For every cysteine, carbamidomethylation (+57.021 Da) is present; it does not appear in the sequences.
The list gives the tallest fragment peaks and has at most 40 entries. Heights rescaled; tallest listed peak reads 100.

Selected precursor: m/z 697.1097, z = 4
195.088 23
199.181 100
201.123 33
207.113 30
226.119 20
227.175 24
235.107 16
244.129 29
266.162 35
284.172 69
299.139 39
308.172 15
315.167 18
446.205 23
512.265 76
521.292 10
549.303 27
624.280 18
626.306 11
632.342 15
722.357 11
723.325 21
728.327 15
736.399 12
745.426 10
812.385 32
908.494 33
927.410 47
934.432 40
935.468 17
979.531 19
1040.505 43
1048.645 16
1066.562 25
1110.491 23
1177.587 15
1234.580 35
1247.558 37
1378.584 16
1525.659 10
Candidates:
* LSSFDKYKQEVLLGHLDWNPMHK [probable, 90%]
PTMs: none
Backbone bonds with an ion: 8 of 22
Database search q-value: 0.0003
Precursor neutral mass: 2784.410 Da
Marked peaks:
  284.172 y2
  512.265 y4
  626.306 y5
  812.385 y6
  927.410 y7
  1040.505 y8
  1234.580 y10
  201.123 b2
  266.162 y2-18
  722.357 y12-17^2
  1177.587 b20-17^2
  308.172 LGH internal

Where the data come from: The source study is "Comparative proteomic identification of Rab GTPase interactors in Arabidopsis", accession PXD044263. Sample from Arabidopsis thaliana. The sample: strain: Col-0; material: roots; treatment: naphthyl acetic acid; dose: 5 µM; time: 3 days after treatment (17 days growth); medium: 0.3x Murashige and Skoog, 1% sucrose, liquid; extract: anti-GFP co-immunoprecipitation of crosslinked microsomes. Peptides were generated by digestion with trypsin. The data come from Q Exactive.